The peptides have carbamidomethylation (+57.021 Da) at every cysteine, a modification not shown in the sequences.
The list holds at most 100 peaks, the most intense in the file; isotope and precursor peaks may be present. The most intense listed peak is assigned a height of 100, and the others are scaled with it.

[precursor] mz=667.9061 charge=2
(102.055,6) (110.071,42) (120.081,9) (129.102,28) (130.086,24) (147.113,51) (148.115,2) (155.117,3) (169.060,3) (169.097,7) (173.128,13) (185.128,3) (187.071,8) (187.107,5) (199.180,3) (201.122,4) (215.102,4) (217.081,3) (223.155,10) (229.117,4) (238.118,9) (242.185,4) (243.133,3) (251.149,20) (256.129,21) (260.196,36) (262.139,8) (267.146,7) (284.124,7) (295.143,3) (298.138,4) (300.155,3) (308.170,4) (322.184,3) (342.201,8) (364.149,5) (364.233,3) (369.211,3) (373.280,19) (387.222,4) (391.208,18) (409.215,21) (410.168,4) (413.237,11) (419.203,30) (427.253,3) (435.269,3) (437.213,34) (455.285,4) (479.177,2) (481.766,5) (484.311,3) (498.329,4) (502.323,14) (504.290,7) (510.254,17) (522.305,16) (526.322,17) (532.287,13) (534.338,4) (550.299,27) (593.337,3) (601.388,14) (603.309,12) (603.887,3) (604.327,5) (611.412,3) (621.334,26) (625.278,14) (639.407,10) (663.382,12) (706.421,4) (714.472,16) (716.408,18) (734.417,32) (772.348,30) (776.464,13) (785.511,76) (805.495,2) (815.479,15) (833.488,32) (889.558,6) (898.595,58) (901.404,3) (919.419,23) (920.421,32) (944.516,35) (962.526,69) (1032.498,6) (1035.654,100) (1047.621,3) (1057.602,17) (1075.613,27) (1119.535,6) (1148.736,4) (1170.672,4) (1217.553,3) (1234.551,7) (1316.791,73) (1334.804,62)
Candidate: EGIHLALVELLK, 0.99
Modifications: none; Formula: C62H107N15O17; Mass error: +0.5 ppm; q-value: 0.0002; Residues the ladder does not order: E1-G2
Annotation: 102.06 is a1, 110.07 is immonium H, 129.10 is y1-H2O, 130.09 is y1-NH3, 147.11 is y1, 148.12 is y1 isotope, 169.06 is b2-H2O, 185.13 is internal-LA, 187.07 is b2, 201.12 is internal-VE-CO, 223.16 is internal-IH-CO, 229.12 is internal-VE, 242.19 is y2-H2O, 243.13 is internal-EL, 251.15 is internal-IH, 260.20 is y2, 300.16 is b3, 308.17 is internal-GIH, 322.18 is internal-HLA, 342.20 is internal-LVE, 364.23 is internal-IHL, 373.28 is y3, 413.24 is internal-ALVE, 419.20 is b4-H2O, 435.27 is internal-IHLA, 437.21 is b4, 455.29 is internal-LVEL, 481.77 is b9++, 484.31 is y4-H2O, 502.32 is y4, 522.31 is a5, 532.29 is b5-H2O, 550.30 is b5, 593.34 is a6, 601.39 is y5, 621.33 is b6, 706.42 is a7, 714.47 is y6, 716.41 is b7-H2O, 734.42 is b7, 785.51 is y7, 805.50 is a8, 815.48 is b8-H2O, 833.49 is b8, 898.60 is y8, 944.52 is b9-H2O, 962.53 is b9, 1035.65 is y9, 1047.62 is a10, 1057.60 is b10-H2O, 1075.61 is b10, 1148.74 is y10, 1334.80 is precursor

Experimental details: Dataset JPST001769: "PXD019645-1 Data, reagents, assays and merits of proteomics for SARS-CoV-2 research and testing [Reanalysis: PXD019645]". For digestion, trypsin was used. The mass spectrometer used for acquisition was Orbitrap Fusion Lumos.